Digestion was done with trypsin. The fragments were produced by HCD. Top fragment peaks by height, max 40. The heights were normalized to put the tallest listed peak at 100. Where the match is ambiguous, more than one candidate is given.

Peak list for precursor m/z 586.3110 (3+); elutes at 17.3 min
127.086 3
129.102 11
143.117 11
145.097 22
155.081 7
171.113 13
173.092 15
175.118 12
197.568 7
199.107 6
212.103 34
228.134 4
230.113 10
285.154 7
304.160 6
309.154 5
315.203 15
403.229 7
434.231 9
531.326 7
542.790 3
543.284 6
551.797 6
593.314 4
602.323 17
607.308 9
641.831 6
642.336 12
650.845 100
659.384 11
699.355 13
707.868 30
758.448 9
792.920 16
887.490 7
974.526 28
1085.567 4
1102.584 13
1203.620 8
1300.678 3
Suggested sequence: ATGLNPTQSEVQKVER
Confidence: 0.99
Elemental formula: C73H125N23O27
Theoretical neutral mass: 1755.9115 Da
Error: -0.2 ppm
Explained intensity: 89%
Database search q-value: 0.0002
Residues whose order the peaks leave open: A1-T2
Fragment annotation: y11 2+ (650.845), b3-H2O (212.103), y12 2+ (707.868), y8 (974.526), a2 (145.097), y10 2+ (602.323), y14 2+ (792.920), b2 (173.092), y9 (1102.584), y12-NH3 2+ (699.355), int GL (171.113), y11-NH3 2+ (642.336), y1 (175.118), y5 (659.384), int GL-CO (143.117), b3 (230.113), y6 (758.448), y10 (1203.620), y7 (887.490), b2-H2O (155.081), y4 (531.326), y3 (403.229), int GLN (285.154), y9 2+ (551.797), y9-NH3 2+ (543.284), y11-H2O 2+ (641.831), y2 (304.160), int PT (199.107), y10-H2O 2+ (593.314), y9-NH3 (1085.567), int LN (228.134), y11 (1300.678), y9-H2O 2+ (542.790)